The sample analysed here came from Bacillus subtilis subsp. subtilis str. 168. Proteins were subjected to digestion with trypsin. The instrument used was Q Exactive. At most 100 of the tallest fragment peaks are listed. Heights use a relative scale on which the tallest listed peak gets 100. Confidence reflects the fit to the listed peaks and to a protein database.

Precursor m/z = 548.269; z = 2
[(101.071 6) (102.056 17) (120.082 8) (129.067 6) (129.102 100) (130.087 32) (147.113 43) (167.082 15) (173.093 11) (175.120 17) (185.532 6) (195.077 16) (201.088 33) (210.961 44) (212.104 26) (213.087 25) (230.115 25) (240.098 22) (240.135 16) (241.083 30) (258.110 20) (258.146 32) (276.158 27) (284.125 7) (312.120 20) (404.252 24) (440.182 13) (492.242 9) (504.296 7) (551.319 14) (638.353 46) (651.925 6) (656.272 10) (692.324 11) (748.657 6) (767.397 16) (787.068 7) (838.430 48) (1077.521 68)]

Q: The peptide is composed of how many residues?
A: It contains 9 residues.

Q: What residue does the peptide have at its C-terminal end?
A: K (lysine).

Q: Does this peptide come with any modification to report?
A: No, there is none to report.

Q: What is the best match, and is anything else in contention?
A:
  QEAESFKEK: 0.99

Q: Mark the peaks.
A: a1+ = 101.071, immonium E = 102.056, immonium F = 120.082, y1-H2O+ = 129.102, y1-NH3+ = 130.087, y1+ = 147.113, EA-CO internal = 173.093, EA internal = 201.088, a2+ = 230.115, b2-H2O+ = 240.098, b2-NH3+ = 241.083, b2+ = 258.110, y2-H2O+ = 258.146, y2+ = 276.158, b3-NH3+ = 312.120, y3+ = 404.252, b4-H2O+ = 440.182, y4+ = 551.319, y5+ = 638.353, y6+ = 767.397, y7+ = 838.430

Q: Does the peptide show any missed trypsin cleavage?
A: Missed after K7; count 1.

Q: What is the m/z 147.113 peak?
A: At m/z 147.113: y1+, corresponding to the last residue (K), charge 1+.